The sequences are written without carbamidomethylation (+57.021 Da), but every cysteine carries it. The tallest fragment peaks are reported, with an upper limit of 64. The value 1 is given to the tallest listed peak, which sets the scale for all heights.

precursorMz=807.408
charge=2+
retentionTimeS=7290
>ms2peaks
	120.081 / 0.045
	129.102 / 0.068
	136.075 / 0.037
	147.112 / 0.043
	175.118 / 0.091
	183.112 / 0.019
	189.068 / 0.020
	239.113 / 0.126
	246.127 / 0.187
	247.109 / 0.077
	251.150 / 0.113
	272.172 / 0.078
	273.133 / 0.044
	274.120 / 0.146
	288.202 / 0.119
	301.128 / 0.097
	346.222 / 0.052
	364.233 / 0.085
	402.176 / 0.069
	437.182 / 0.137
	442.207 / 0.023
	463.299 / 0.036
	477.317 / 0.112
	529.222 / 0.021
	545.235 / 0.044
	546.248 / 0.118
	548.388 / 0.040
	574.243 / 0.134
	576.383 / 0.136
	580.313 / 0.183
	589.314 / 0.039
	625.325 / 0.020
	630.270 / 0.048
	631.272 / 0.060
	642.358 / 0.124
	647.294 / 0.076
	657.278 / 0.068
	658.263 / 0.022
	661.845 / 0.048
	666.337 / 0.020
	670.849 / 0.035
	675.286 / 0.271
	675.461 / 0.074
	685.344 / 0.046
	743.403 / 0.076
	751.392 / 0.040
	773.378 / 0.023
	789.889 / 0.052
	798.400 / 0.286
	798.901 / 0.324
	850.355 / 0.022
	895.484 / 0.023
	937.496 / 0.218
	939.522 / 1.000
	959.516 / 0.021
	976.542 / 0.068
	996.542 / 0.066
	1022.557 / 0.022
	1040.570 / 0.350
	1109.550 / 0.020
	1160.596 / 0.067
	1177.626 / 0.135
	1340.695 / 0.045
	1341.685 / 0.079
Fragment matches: 175.12 [y1 +R], 288.20 [y2 +L], 642.36 [y5 +PQE], 743.40 [y6 +T], 939.52 [y8 +PV], 1040.57 [y9 +T], 1177.63 [y10 +H], 589.31 [y10++], 1340.70 [y11 +Y], 670.85 [y11++], 274.12 [b2 +CL], 437.18 [b3 +Y], 574.24 [b4 +H], 675.29 [b5 +T], 625.33 [y5-NH3], 1022.56 [y9-H2O], 1160.60 [y10-NH3], 580.31 [y10-H2O++], 661.85 [y11-H2O++], 657.28 [b5-H2O], 246.13 [a2], 546.25 [a4], 647.29 [a5], 798.40 [prec-H2O++], 798.90 [prec-NH3++], 239.11 [int HT], 273.13 [int YH-CO], 301.13 [int YH], 402.18 [int YHT], 136.08 [imm. Y]
Best match: CLYHTPVTPQELR (99%)
Mods: only the fixed ones; Formula: C71H112N20O21S; Calculated mass: 1612.8032 Da; Cleavages seen: 8 of 12; Protein match: Midasin (MDN1, Q9NU22); Position in protein: 2977-2989; Taxon: Homo sapiens; Precursor neutral mass: 1612.801 Da; Order taken from the database: C1-L2, P6-V7, P9-E11

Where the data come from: Organism: Homo sapiens. Sample conditions: strain: K562; treatment: none (nuclear proteome); extract: nuclear extract, FASP digest; method: label-free, SAX fractionation; fraction: SAX pH 11. Fragmentation mode: HCD.